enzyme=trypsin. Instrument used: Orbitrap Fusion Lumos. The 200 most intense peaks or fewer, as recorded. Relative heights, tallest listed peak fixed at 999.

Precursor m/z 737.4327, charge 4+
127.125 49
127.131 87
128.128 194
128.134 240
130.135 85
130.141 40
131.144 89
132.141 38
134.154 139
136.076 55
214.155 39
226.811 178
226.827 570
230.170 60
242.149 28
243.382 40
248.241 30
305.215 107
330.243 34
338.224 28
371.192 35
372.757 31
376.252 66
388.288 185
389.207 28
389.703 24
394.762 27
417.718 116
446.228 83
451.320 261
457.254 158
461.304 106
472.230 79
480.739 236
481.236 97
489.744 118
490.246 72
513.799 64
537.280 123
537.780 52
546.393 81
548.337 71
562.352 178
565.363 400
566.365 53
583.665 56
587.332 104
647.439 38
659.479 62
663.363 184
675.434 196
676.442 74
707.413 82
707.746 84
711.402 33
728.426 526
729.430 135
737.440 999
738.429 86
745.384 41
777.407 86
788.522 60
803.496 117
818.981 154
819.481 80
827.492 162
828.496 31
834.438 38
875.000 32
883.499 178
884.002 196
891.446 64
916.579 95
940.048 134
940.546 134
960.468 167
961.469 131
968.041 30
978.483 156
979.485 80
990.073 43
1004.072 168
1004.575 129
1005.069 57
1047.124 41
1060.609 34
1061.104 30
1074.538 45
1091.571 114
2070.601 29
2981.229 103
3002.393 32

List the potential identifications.
[TMTpro]-AATDNGGSLIK[TMTpro]ELQLVYNK[TMTpro]
Certainty: secure
Also possible: n/a

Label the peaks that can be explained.
451.320 (y1), 565.363 (y2), 728.426 (y3), 827.492 (y4), 376.252 (b1), 548.337 (b3), 663.363 (b4), 777.407 (b5), 891.446 (b7), 978.483 (b8), 1091.571 (b9), 818.981 (b11^2), 883.499 (b12^2), 940.048 (b13^2), 1004.072 (b14^2), 1060.609 (b15^2), 711.402 (y3-NH3), 960.468 (b8-H2O), 1074.538 (b9-NH3), 214.155 (internal LQ-CO), 242.149 (internal LQ), 371.192 (internal ELQ), 546.393 (internal IK[TMTpro]), 562.352 (internal K[TMTpro]E), 659.479 (internal LIK[TMTpro]), 675.434 (internal IK[TMTpro]E), 788.522 (internal LIK[TMTpro]E), 803.496 (internal K[TMTpro]ELQ), 136.076 (immonium Y), 305.215 (tag ion), 127.125 (tag reporter), 127.131 (tag reporter), 128.128 (tag reporter), 128.134 (tag reporter), 130.135 (tag reporter), 130.141 (tag reporter), 131.144 (tag reporter), 132.141 (tag reporter), 134.154 (tag reporter), 566.365 (y2 iso1), 676.442 (internal IK[TMTpro]E iso1), 729.430 (y3 iso1), 819.481 (b11^2 iso1), 828.496 (y4 iso1), 884.002 (b12^2 iso1), 940.546 (b13^2 iso1), 961.469 (b8-H2O iso1), 979.485 (b8 iso1), 1004.575 (b14^2 iso1), 1005.069 (b14^2 iso2), 1061.104 (b15^2 iso1)

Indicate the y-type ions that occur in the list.
y1, y2, y3 and y4.